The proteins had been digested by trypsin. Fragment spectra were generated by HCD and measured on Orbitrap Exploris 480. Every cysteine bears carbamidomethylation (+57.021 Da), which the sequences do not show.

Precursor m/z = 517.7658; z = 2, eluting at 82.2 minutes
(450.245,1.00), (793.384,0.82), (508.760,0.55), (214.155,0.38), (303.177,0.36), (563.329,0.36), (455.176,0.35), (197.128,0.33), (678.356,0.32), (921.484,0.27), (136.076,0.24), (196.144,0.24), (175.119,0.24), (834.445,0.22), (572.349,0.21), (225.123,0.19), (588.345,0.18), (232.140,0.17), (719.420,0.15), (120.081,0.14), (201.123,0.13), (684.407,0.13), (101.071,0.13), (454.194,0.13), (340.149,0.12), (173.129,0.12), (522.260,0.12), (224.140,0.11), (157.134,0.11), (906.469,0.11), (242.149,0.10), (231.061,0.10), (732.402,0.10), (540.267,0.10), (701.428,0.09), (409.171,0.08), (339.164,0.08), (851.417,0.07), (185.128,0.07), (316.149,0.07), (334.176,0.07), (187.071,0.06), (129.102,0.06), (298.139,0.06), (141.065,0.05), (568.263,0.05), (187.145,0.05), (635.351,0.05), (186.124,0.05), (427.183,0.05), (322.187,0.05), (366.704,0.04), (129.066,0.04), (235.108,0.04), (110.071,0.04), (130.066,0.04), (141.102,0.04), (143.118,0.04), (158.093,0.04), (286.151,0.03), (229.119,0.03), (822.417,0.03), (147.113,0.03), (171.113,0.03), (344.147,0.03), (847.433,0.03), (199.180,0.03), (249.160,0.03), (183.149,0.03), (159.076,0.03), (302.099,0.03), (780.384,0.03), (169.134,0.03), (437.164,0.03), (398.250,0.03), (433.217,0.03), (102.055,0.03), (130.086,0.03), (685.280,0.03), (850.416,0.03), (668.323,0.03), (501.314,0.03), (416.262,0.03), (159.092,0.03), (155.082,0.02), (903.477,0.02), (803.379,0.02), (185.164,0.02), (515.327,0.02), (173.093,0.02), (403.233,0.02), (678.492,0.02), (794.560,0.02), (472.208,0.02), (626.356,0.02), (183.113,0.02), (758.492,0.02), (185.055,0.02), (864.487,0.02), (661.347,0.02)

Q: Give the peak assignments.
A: a1+ = 101.071, imm F = 120.081, int(AG) = 129.066, y1-NH3+ = 158.093, y1+ = 175.119, a2+ = 214.155, b2-H2O+ = 224.140, b2-NH3+ = 225.123, int(LD) = 229.119, int(DD) = 231.061, y2+ = 232.140, b2+ = 242.149, y3-NH3+ = 286.151, y3+ = 303.177, b3-H2O+ = 339.164, b3-NH3+ = 340.149, int(LDD) = 344.147, y4-NH3+ = 433.217, y4+ = 450.245, b4-H2O+ = 454.194, b4-NH3+ = 455.176, b4+ = 472.208, precursor-H2O++ = 508.760, y5+ = 563.329, b5-NH3+ = 568.263, y6+ = 678.356, y7+ = 793.384, y8+ = 906.469

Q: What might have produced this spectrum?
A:
* QLDDIFAGR | high
Likely interfering peptide: LSDFGVQLR, 2+, precursor 517.79. Ions: b2+ = 201.123, b3+ = 316.149, y3+ = 416.262, y4+ = 515.327, y5+ = 572.349, y6+ = 719.420, y7+ = 834.445